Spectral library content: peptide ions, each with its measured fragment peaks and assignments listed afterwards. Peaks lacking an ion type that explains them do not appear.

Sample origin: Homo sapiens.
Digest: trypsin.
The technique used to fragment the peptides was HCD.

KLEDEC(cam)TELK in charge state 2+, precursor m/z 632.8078
101.108 8 a1
102.056 7 E immonium
129.103 100 y1-H2O
130.087 17 y1-NH3
147.113 35 y1
224.175 4 b2-H2O
225.159 7 b2-NH3
242.187 11 b2
243.134 4 internal-LE
260.197 31 y2
371.229 7 b3
389.239 4 y3
486.256 8 b4
597.291 11 b5-H2O
615.301 14 b5
624.299 27 precursor-NH3 2+
650.322 7 y5
779.362 12 y6
876.380 4 b7
894.388 19 y7
1005.423 28 b8
1023.431 53 y8
1118.503 10 b9
1136.516 43 y9
Certainty: firm, 99%

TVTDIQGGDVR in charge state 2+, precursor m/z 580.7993
101.072 15 Q immonium
173.129 100 a2
175.119 20 y1
201.124 52 b2
217.081 9 internal-TD
242.151 4 internal-IQ
274.188 40 y2
302.172 7 b3
330.166 6 internal-TDI
372.704 4 y7 2+
399.184 4 b4-H2O
417.198 10 b4
480.741 3 y9 2+
503.257 29 y5
512.272 5 b5-H2O
613.305 4 y6-H2O
614.291 7 y6-NH3
631.316 38 y6
744.401 26 y7
859.430 20 y8
942.469 3 y9-H2O
960.476 78 y9
Certainty: firm, 99%

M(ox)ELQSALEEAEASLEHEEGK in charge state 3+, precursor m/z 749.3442
101.072 10 Q immonium
102.056 38 E immonium
110.072 13 H immonium
129.103 21 y1-H2O
130.087 11 y1-NH3
147.113 19 y1
157.134 16 internal-AL-CO
185.129 17 internal-AL
201.088 19 internal-EA
201.123 28 internal-SL
204.135 35 y2
213.087 15 b2-CH4SO
242.150 17 internal-LQ
243.134 16 internal-EL
249.091 51 a2
272.162 11 internal-SAL
277.086 100 b2
287.135 11 internal-QSA
315.168 11 y3-H2O
326.172 23 b3-CH4SO
330.129 11 internal-EEA
333.178 14 y3
390.170 92 b3
462.219 18 y4
500.244 15 y9 2+
518.231 16 b4
599.280 43 y5
658.293 13 b6-H2O
664.803 12 y12 2+
676.298 19 b6
728.012 10 precursor-CH4SO 3+
728.327 44 y6
785.865 23 y14 2+
789.382 16 b7
821.386 24 y15 2+
841.406 30 y7
864.901 52 y16 2+
911.415 14 y8-NH3
918.427 13 b8
919.927 24 y17-H2O 2+
920.423 39 y17-NH3 2+
928.439 67 y8
985.471 24 y18 2+
999.478 65 y9
1110.507 11 y10-H2O
1128.519 49 y10
1199.555 42 y11
1328.599 35 y12
1457.641 23 y13
Certainty: firm, 99%